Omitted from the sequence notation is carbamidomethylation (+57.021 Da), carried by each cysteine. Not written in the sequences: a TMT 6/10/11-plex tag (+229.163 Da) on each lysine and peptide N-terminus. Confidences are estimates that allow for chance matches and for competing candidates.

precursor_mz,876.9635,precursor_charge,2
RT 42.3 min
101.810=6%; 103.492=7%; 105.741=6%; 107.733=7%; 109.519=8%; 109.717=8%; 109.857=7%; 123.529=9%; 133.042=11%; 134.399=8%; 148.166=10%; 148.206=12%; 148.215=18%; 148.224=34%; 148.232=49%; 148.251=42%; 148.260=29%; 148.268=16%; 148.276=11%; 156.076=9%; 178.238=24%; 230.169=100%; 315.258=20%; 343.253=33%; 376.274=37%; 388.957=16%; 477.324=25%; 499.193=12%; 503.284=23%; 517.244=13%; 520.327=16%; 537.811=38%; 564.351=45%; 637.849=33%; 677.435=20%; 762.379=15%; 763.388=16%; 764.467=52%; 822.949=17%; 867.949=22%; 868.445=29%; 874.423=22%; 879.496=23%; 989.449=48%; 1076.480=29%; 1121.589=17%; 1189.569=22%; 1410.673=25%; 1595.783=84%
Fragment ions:
376.274: y1 +K
477.324: y2 +T
564.351: y3 +S
677.435: y4 +I
764.467: y5 +S
879.496: y6 +D
1121.589: y8 +NQ
1410.673: y10 +CE
343.253: b1 +I
503.284: b2 +C
874.423: b5 +ENQ
989.449: b6 +D
1076.480: b7 +S
1189.569: b8 +I
315.258: a1
867.949: parent-H2O^2
868.445: parent-NH3^2
133.042: imm C(cam)
230.169: tag ion
Top hit: ICENQDSISTK, 99%
Mods: only the fixed ones; Molecular formula: C67[13C]8H127N17[15N]2O26S; Calculated mass: 1751.9129 Da; Mass error: -0.3 ppm; Matched intensity: 51%; Cleavages seen: 9 of 10; Source protein: Albumin (ALB, P49064); Protein positions: 288-298; Taxon: Felis catus; Precursor neutral mass: 1751.912 Da; Specificity: one end was not made by the enzyme; Residues the ladder does not order: N4-Q5

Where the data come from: Sample: Felis catus. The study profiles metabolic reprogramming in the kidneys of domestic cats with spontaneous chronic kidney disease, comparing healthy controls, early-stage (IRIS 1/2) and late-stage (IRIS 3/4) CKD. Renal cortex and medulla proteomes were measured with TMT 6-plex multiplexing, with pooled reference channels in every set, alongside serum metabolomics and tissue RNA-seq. Recorded for this sample: material: kidney cortex. The proteins were cleaved with trypsin. Recorded on Orbitrap Fusion Lumos.